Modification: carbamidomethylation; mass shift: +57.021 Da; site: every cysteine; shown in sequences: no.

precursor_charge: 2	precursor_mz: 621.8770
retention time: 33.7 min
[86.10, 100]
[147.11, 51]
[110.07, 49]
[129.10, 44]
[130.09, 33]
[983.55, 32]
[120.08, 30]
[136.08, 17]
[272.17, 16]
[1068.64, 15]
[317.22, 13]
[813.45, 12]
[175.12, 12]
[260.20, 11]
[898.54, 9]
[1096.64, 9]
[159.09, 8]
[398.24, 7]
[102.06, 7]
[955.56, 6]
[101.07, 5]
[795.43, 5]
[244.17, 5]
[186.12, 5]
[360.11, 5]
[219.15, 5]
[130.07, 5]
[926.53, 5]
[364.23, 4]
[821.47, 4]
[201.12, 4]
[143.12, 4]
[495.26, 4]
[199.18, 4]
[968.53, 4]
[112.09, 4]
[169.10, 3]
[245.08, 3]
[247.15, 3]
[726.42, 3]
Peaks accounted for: imm. L/I 86.10, imm. E 102.06, imm. R-NH3 112.09, y1-H2O 129.10, y1-NH3 130.09, y1 147.11, SL internal 201.12, y2 260.20, y3 317.22, b4-NH3 495.26, b6 726.42, b7 813.45, a8 898.54, b8 926.53, a9 955.56, b9 983.55, a10 1068.64, b10 1096.64
Putative peptide: [+27.9949]-VVRELTSLGLK
Assignment confidence: 0.75
Observed mass: 1241.739 Da

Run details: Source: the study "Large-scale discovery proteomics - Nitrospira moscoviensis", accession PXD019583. Taxonomy: Nitrospira moscoviensis. The peptides result from digestion with trypsin. These spectra were measured on Q Exactive.